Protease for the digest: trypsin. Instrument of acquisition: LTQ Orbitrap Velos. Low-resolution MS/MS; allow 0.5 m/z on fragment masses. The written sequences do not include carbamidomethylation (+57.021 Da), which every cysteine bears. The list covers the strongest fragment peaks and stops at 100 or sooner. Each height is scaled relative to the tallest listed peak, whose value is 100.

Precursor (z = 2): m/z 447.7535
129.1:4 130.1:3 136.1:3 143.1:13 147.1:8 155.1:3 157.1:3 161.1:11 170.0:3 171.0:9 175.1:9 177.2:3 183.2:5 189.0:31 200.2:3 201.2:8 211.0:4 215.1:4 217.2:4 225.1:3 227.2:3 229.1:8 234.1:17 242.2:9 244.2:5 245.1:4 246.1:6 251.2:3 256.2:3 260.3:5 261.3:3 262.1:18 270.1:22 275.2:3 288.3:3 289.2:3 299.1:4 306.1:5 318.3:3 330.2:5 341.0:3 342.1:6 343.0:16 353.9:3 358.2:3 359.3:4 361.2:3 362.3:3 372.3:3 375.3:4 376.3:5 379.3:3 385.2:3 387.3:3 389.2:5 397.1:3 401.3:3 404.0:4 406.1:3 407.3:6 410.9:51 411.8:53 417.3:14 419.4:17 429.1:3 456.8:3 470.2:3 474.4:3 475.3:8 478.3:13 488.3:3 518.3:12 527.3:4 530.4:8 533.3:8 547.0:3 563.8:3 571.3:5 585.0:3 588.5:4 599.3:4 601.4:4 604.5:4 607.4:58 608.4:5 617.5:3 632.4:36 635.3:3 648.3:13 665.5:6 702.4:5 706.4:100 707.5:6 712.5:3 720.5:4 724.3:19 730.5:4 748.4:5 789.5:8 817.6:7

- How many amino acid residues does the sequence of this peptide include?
  8 amino acid residues.

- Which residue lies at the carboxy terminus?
  K (lysine).

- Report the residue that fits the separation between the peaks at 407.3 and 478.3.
  The residue matching the gap of 71.0 is alanine (A), residue mass 71.0.

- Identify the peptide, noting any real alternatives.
  1. STVEAFLK (prob. 99%)

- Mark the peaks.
  147.1 is y1, 407.3 is y3, 478.3 is y4, 607.4 is y5, 706.4 is y6, 189.0 is b2, 417.3 is b4, 488.3 is b5, 635.3 is b6, 748.4 is b7, 129.1 is y1-H2O, 242.2 is y2-H2O, 789.5 is y7-H2O, 171.0 is b2-H2O, 270.1 is b3-H2O, 470.2 is b5-H2O, 161.1 is a2, 608.4 is y5 isotope, 707.5 is y6 isotope

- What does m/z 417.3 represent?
  Identity of m/z 417.3: b4 - the first 4 residues (STVE), charge 1+.

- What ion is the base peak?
  m/z 706.4 is assigned as y6, that is, the last 6 residues (VEAFLK), charge 1+.

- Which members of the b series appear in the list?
  b2, b4, b5, b6 and b7.

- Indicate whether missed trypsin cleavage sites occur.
  The peptide contains none.